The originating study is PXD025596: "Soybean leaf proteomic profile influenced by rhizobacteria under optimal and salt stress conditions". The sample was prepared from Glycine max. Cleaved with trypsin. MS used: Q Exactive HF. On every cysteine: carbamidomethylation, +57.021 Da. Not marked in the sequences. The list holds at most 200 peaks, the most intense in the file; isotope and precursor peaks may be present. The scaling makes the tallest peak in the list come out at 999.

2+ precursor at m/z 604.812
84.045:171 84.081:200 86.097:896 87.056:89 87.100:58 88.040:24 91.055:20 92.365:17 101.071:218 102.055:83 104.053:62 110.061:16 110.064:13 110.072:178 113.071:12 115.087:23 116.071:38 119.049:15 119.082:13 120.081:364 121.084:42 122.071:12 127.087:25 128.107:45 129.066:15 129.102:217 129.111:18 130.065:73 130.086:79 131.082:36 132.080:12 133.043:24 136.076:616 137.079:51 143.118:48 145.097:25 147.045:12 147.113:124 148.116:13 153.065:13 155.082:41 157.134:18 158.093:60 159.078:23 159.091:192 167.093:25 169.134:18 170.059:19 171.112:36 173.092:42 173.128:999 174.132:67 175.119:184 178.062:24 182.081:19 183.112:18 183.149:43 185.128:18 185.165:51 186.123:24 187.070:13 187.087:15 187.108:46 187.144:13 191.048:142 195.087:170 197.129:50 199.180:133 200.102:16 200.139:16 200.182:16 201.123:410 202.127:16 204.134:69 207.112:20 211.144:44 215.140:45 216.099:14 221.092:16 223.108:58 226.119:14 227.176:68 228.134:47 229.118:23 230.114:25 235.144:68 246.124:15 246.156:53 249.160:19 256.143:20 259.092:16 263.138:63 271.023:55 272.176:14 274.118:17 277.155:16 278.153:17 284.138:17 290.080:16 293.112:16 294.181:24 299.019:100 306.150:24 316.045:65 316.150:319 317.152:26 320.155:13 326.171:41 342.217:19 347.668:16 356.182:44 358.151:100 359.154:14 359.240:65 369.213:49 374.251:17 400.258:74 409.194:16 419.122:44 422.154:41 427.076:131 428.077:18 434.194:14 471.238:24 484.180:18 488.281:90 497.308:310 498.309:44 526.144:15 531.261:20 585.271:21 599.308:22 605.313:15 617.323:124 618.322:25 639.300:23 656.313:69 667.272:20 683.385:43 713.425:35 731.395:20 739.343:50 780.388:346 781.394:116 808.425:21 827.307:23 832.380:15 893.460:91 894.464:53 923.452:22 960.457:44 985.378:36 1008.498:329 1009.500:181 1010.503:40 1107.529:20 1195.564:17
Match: SIDIYEEIAR 99%
Modified residues: none
Chemical formula: C53H85N13O19
Calculated monoisotopic mass: 1207.6085 Da
Matched intensity: 48%
Bonds covered: 8 of 9
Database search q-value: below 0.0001
Observed mass: 1207.609 Da
Residues whose order the peaks leave open: S1-I2
Labelled peaks:
- 175.119: y1
- 246.156: y2
- 359.240: y3
- 488.281: y4
- 617.323: y5
- 780.388: y6
- 1008.498: y8
- 201.123: b2
- 316.150: b3
- 158.093: y1-NH3
- 342.217: y3-NH3
- 183.112: b2-H2O
- 173.128: a2
- 157.134: internal IA-CO
- 185.128: internal IA
- 229.118: internal ID
- 249.160: internal IY-CO
- 259.092: internal EE
- 277.155: internal IY
- 293.112: internal YE
- 422.154: internal YEE
- 84.045: immonium E-H2O
- 86.097: immonium L/I
- 88.040: immonium D
- 102.055: immonium E
- 136.076: immonium Y
- 87.100: immonium L/I M+1
- 137.079: immonium Y M+1
- 174.132: a2 M+1
- 202.127: b2 M+1
- 317.152: b3 M+1
- 618.322: y5 M+1
- 781.394: y6 M+1
- 1009.500: y8 M+1
- 1010.503: y8 M+2